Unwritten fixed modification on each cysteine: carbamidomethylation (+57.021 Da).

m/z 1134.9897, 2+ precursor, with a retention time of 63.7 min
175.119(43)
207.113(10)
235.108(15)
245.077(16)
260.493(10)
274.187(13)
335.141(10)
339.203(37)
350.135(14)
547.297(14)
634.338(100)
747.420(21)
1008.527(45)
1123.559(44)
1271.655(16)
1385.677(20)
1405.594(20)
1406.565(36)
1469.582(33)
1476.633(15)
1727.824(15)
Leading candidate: YADESGNM[+15.9949]DFDNFISCLVR, probability 99%
Mods: oxidation on M8
Calculated monoisotopic mass: 2267.9463 Da
Intensity explained: 61%
Species: Mus musculus
What each peak is:
y1: 175.119
y2: 274.187
y4: 547.297
y5: 634.338
y6: 747.420
y8: 1008.527
y9: 1123.559
b2: 235.108
b3: 350.135
a2: 207.113
DE internal: 245.077

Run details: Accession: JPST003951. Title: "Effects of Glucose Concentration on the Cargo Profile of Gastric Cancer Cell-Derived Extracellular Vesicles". The sample was prepared from Mus musculus. Conditions of this sample: strain: GAN-KP gastric cancer cells; material: extracellular vesicles from conditioned medium. Digestion of the proteins employed trypsin. Instrument used: Q Exactive.